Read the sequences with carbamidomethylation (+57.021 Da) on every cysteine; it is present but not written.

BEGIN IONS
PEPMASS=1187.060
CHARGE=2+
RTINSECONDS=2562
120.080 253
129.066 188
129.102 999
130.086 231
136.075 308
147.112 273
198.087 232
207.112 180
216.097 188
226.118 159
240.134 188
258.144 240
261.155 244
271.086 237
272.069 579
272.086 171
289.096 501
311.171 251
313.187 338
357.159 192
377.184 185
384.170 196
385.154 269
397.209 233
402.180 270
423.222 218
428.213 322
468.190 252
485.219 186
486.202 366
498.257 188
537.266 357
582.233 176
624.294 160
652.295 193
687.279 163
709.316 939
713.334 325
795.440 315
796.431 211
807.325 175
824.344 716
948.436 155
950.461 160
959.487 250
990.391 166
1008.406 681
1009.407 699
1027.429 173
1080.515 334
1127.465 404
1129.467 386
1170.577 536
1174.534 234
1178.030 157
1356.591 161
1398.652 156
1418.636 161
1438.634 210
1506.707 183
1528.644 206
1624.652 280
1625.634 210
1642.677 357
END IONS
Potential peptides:
- DVPSKDWFNNPNYGLQTSYK, fairly high, 90%
Theoretical neutral mass: 2372.1073 Da
Explained intensity: 20%
Backbone bonds with an ion: 7 of 19
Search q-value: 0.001
Peak identities: 120.08 is imm. F | 129.10 is y1-18 | 130.09 is y1-17 | 136.08 is imm. Y | 147.11 is y1 | 397.21 is y3 | 498.26 is y4 | 624.29 is b6-18 | 796.43 is y7 | 959.49 is y8 | 1170.58 is y10 | 1398.65 is y12

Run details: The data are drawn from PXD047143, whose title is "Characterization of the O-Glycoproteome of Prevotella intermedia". Taxon: Prevotella intermedia ATCC 25611 = DSM 20706. Sample conditions: strain: ATCC 25611. Digestion protease: trypsin. MS instrument: Orbitrap Fusion Lumos.